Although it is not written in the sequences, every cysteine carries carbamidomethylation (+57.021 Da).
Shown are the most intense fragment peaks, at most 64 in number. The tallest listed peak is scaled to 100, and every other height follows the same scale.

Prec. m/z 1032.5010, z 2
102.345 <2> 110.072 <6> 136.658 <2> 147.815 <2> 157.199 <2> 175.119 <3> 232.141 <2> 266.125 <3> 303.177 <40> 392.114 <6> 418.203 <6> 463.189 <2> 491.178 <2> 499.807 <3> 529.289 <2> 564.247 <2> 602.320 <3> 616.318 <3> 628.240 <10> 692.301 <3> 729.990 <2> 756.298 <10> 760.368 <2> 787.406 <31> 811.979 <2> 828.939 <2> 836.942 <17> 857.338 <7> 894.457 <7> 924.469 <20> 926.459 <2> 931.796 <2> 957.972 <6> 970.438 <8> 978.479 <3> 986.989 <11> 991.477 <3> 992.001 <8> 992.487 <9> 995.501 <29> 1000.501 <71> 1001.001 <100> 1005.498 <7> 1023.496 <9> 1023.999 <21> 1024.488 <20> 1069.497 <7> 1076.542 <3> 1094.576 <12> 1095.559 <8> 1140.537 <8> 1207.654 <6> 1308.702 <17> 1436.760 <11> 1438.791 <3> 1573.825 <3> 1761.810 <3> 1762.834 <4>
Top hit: M[+15.9949]EDVHQTLVAHGQALDAGR (0.99)
Calculated mass: 2062.9854 Da; Source protein: Breast cancer anti-estrogen resistance protein 1 (BCAR1, P56945); Position in protein: 548-566; Organism: Homo sapiens; Measured neutral mass: 2062.987 Da; Residues the ladder does not order: M1-E2, G12-Q13, A14-L15
Assignments:
m/z 175.12: y1
m/z 232.14: y2
m/z 303.18: y3
m/z 418.20: y4
m/z 602.32: y6
m/z 787.41: y8
m/z 924.47: y9
m/z 995.50: y10
m/z 1094.58: y11
m/z 1207.65: y12
m/z 1308.70: y13
m/z 1436.76: y14
m/z 1573.83: y15
m/z 836.94: y16++
m/z 894.46: y17++
m/z 392.11: b3
m/z 491.18: b4
m/z 628.24: b5
m/z 756.30: b6
m/z 857.34: b7
m/z 970.44: b8
m/z 1069.50: b9
m/z 1140.54: b10
m/z 1761.81: b16
m/z 978.48: y10-NH3
m/z 1076.54: y11-H2O
m/z 692.30: b6-CH4SO
m/z 1005.50: b9-CH4SO
m/z 463.19: a4
m/z 1000.50: prec-CH4SO++
m/z 1023.50: prec-H2O++
m/z 1024.00: prec-NH3++
m/z 266.13: internal HQ
m/z 110.07: immonium H
m/z 1001.00: prec-CH4SO++ isotope

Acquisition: Origin (species): Homo sapiens. The sample: strain: HUVEC; material: endothelial cell lysate immunoprecipitate; genotype: p130Cas 15F mutant overexpression; treatment: VEGF; time: 30 min; extract: p130Cas IP; method: nanoLC-MS/MS Q Exactive, label-free DDA. Proteins were subjected to digestion with trypsin. Fragmentation: HCD.